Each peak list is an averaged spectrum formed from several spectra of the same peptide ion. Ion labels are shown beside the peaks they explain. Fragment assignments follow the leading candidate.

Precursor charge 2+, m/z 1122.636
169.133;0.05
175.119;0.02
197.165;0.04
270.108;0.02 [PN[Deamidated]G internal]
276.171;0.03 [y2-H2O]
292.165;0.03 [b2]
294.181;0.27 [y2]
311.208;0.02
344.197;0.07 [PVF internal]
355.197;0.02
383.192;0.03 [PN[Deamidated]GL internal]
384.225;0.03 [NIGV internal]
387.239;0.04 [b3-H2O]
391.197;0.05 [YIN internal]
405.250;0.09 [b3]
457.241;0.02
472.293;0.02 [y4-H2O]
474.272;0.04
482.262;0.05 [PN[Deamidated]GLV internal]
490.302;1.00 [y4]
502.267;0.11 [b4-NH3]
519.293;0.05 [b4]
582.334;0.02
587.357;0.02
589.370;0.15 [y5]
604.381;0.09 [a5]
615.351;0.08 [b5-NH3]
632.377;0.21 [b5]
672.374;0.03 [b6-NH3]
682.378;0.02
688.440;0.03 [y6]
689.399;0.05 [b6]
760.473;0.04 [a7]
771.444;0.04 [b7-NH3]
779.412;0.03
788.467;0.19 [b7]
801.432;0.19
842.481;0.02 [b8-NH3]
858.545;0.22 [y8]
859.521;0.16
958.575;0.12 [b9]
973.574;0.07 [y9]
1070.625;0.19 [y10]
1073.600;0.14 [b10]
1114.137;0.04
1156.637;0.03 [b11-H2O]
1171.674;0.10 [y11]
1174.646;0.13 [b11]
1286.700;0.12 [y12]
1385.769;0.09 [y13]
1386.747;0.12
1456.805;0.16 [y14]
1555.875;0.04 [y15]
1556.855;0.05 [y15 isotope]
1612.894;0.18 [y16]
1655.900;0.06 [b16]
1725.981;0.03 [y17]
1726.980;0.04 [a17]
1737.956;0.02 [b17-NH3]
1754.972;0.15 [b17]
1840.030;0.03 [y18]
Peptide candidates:
* KYINIGVAVDTPN[Deamidated]GLVVPVFK, confident, 99%
Modified residues: deamidation on N13; Chemical formula: C106H170N24O29; Theoretical neutral mass: 2243.2566 Da; Matched intensity: 85%; Bond coverage: 16 of 20; Taxon: Escherichia coli; Order taken from the database: K1-Y2, G14-L15, P18-V19, F20-K21

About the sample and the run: Taxon: Escherichia coli. Fragment ions were generated by HCD.